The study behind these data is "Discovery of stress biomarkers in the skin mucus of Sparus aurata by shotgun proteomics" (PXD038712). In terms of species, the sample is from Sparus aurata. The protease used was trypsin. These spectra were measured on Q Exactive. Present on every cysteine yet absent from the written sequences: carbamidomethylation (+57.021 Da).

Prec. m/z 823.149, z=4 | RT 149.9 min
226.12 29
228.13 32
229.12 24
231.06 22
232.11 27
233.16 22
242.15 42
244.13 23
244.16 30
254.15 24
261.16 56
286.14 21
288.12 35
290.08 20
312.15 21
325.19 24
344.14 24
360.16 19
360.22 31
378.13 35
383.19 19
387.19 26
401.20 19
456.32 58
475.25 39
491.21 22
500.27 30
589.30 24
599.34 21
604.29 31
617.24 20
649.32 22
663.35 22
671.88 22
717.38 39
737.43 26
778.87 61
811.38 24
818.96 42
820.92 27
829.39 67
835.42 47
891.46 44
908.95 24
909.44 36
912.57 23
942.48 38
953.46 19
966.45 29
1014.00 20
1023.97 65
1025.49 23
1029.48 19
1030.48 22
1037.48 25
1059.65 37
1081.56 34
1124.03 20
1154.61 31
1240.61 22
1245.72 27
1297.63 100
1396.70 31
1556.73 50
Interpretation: VLTDAVDDITSIDDFLCVSENHILEDVNK
ID confidence: very strong, 99%
Modified residues: only the fixed ones; Calculated monoisotopic mass: 3288.5708 Da; Bond coverage: 18 of 28; Organism: Sparus aurata; Observed mass: 3288.567 Da
Identified fragments: y11 = 1297.63, b8 = 829.39, y17 2+ = 1023.97, y13 2+ = 778.87, y2 = 261.16, y13 = 1556.73, y14 2+ = 835.42, y6 = 717.38, y4 = 475.25, b9 = 942.48, int. DDF = 378.13, int. TDA = 288.12, y9 = 1081.56, y3 = 360.22, y12 = 1396.70, y5 = 604.29, b5 = 500.27, y16 2+ = 966.45, int. TDAV = 387.19, int. DI = 229.12, b8-H2O = 811.38, y15 2+ = 908.95, int. DDI = 344.14, y2-NH3 = 244.13, y11 2+ = 649.32, int. DD = 231.06, int. IDDF = 491.21, int. DAV = 286.14, b6 = 599.34, y19 2+ = 1124.03, int. LTDA = 401.20